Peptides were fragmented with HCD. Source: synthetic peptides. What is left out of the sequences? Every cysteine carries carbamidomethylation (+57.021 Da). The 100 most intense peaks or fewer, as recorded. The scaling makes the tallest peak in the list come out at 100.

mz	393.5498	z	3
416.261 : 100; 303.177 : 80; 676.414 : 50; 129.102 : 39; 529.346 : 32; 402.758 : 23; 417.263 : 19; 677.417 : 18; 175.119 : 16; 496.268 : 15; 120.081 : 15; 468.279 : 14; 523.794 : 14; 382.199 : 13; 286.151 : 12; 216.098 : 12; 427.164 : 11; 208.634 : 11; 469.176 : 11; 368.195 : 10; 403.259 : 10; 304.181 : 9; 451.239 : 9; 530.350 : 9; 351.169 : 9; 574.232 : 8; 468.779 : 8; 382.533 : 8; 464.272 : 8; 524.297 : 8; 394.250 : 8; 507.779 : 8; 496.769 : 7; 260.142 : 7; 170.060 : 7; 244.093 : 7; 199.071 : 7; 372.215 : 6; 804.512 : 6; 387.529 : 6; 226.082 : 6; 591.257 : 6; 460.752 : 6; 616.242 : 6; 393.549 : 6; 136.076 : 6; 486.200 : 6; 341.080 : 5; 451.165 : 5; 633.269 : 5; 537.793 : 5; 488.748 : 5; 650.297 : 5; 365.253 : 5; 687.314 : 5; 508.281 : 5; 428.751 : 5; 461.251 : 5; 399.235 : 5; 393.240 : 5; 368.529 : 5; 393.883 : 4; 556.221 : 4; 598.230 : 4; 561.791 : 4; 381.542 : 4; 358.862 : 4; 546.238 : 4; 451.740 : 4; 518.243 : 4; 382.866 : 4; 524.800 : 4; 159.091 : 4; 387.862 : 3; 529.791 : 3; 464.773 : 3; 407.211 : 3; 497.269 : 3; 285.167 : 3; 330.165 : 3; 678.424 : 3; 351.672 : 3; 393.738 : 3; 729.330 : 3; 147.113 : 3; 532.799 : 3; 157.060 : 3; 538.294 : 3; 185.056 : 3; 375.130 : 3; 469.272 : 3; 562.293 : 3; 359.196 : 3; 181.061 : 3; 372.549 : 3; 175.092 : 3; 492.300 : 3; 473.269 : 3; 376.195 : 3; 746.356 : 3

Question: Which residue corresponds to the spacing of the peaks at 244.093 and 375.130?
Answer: That is a gap of 131.037, so it matches methionine (M) (residue mass 131.040).

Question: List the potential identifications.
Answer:
1. NEMKFLLQR - very high, 99%

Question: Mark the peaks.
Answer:
| m/z | ion |
|---|---|
| 120.081 | immonium F |
| 175.119 | y1 |
| 208.634 | y3(2+) |
| 216.098 | a2 |
| 226.082 | b2-H2O |
| 244.093 | b2 |
| 260.142 | internal-MK |
| 285.167 | y2-H2O |
| 286.151 | y2-NH3 |
| 303.177 | y2 |
| 304.181 | y2+i |
| 375.130 | b3 |
| 393.549 | parent(3+) |
| 393.883 | parent(3+)+i |
| 399.235 | y3-NH3 |
| 402.758 | y6(2+) |
| 403.259 | y6(2+)+i |
| 407.211 | internal-MKF |
| 416.261 | y3 |
| 417.263 | y3+i |
| 468.279 | y7(2+) |
| 468.779 | y7(2+)+i |
| 486.200 | b4-NH3 |
| 523.794 | y8-H2O(2+) |
| 524.297 | y8-H2O(2+)+i |
| 524.800 | y8-H2O(2+)+2i |
| 529.346 | y4 |
| 530.350 | y4+i |
| 532.799 | y8(2+) |
| 633.269 | b5-NH3 |
| 650.297 | b5 |
| 676.414 | y5 |
| 677.417 | y5+i |
| 678.424 | y5+2i |
| 746.356 | b6-NH3 |
| 804.512 | y6 |

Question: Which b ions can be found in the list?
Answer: b2, b3 and b5.